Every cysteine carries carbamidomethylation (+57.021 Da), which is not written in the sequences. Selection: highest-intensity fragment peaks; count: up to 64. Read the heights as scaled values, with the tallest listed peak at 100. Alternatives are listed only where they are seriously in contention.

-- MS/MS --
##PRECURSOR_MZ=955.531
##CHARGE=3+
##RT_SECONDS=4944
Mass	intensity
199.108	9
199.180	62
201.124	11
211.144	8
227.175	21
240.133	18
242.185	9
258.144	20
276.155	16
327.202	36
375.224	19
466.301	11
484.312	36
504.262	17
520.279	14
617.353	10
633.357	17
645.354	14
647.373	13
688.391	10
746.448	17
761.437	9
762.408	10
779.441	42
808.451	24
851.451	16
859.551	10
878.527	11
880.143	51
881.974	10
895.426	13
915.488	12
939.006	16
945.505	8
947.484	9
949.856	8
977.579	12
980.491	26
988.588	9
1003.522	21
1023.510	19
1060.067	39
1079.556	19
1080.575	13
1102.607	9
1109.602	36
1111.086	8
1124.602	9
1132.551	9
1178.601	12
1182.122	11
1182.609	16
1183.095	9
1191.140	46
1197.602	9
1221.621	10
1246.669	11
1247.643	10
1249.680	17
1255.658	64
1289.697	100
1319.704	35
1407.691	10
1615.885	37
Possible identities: {"LIKEYVLENFPTKPLVEYALEVEK": 0.99}
Molecular formula: C136H214N28O39
Theoretical neutral mass: 2863.5623 Da
Share of listed intensity explained: 81%
Protein: ATP-citrate synthase (100119651, A0A7M7H182)
Annotation: 199.108 = internal-PT, 199.180 = a(2), 211.144 = internal-PL, 227.175 = b(2), 242.185 = internal-IK, 258.144 = y(2)-H2O, 276.155 = y(2), 327.202 = internal-PTK, 375.224 = y(3), 466.301 = b(4)-H2O, 484.312 = b(4), 504.262 = y(4), 520.279 = internal-KEYV, 617.353 = y(5), 645.354 = y(11) 2+, 647.373 = b(5), 688.391 = y(6), 746.448 = b(6), 779.441 = b(13)-H2O 2+, 808.451 = y(14) 2+, 851.451 = y(7), 880.143 = y(22) 3+, 881.974 = y(15) 2+, 939.006 = y(16) 2+, 949.856 = parent-NH3 3+, 980.491 = y(8), 1003.522 = y(17) 2+, 1060.067 = y(18) 2+, 1079.556 = y(9), 1080.575 = b(18)-NH3 2+, 1102.607 = b(9), 1109.602 = y(19) 2+, 1124.602 = b(19) 2+, 1182.122 = y(20)-H2O 2+, 1182.609 = y(20)-NH3 2+, 1191.140 = y(20) 2+, 1246.669 = y(21)-H2O 2+, 1249.680 = b(10), 1255.658 = y(21) 2+, 1289.697 = y(11), 1319.704 = y(22) 2+, 1615.885 = y(14)

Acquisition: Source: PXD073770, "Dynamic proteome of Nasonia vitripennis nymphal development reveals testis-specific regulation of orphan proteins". Source species: Nasonia vitripennis. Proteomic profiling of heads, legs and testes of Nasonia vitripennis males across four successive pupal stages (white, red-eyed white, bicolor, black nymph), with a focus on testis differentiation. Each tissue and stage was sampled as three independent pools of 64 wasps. Digestion was done with trypsin. Instrument used: Q Exactive HF.